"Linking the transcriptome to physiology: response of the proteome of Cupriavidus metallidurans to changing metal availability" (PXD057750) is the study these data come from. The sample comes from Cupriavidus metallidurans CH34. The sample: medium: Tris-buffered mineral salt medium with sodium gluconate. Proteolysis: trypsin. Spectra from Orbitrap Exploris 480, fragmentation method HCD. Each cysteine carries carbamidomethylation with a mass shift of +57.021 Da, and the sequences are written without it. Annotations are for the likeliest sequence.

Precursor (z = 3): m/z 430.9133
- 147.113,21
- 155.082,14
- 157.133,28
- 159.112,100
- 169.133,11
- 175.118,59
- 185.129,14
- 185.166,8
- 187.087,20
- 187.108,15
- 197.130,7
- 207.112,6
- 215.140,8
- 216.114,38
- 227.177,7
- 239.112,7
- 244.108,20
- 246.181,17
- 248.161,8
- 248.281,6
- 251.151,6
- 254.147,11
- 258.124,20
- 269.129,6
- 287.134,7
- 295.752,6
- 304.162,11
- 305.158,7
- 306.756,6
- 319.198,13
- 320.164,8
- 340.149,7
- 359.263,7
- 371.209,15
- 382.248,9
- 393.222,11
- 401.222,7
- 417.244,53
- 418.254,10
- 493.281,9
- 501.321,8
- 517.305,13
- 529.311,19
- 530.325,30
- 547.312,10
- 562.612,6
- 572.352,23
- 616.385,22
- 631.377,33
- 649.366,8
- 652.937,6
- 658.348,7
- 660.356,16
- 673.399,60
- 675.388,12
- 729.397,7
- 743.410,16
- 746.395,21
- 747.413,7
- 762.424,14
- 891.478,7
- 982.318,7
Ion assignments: 175.12 is y1, 287.13 is y2-17, 304.16 is y2, 382.25 is b4, 401.22 is int GPVF, 417.24 is y3, 501.32 is a5, 529.31 is b5, 530.33 is y4, 631.38 is y5, 660.36 is b6, 762.42 is y6, 891.48 is y7-18
Proposed sequence: KGPVFMTLLER
Estimated confidence: near certain, 99%
Modified residues: none
Chemical formula: C59H99N15O15S
Theoretical neutral mass: 1289.7166 Da
Error: +1.2 ppm
Intensity explained: 27%
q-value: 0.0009
Protein match: DUF1697 domain-containing protein (Rmet_4434, Q1LEX7)
Residues the ladder does not order: K1-V4